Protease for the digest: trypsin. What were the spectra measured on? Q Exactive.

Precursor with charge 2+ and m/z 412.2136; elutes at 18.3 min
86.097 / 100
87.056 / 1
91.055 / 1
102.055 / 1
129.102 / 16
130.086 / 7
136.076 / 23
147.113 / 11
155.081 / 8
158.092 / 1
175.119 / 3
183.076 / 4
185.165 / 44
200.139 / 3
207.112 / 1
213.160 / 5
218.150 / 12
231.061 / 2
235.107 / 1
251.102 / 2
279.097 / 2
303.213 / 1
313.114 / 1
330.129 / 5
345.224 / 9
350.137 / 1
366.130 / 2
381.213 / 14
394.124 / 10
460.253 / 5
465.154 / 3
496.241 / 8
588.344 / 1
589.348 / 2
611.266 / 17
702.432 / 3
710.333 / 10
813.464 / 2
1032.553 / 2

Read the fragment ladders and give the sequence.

The neutral mass calculated from the precursor m/z 412.2136 and charge 2+ is 822.413 Da.

Series: y; read from: C-terminus; start: water plus a proton (19.018):
y1 147.113: +128.095 = K
y2 218.150: +71.037 = A
y3 381.213: +163.063 = Y
y4 496.241: +115.028 = D
y5 611.266: +115.025 = D
y6 710.333: +99.067 = V
How far from the last y ion to MH+? 113.09 = L/I

The assignment is IVDDYAK, and calculation gives its mass as 822.412 Da. Caveat: nothing in these steps tells L from I.

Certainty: 99%
Assigned peaks:
147.113 → y1
218.150 → y2
381.213 → y3
496.241 → y4
611.266 → y5
710.333 → y6
213.160 → b2
129.102 → y1-H2O
130.086 → y1-NH3
200.139 → y2-H2O
185.165 → a2
207.112 → int(YA-CO)
231.061 → int(DD)
235.107 → int(YA)
251.102 → int(DY-CO)
279.097 → int(DY)
330.129 → int(VDD)
350.137 → int(DYA)
394.124 → int(DDY)
86.097 → immonium L/I
136.076 → immonium Y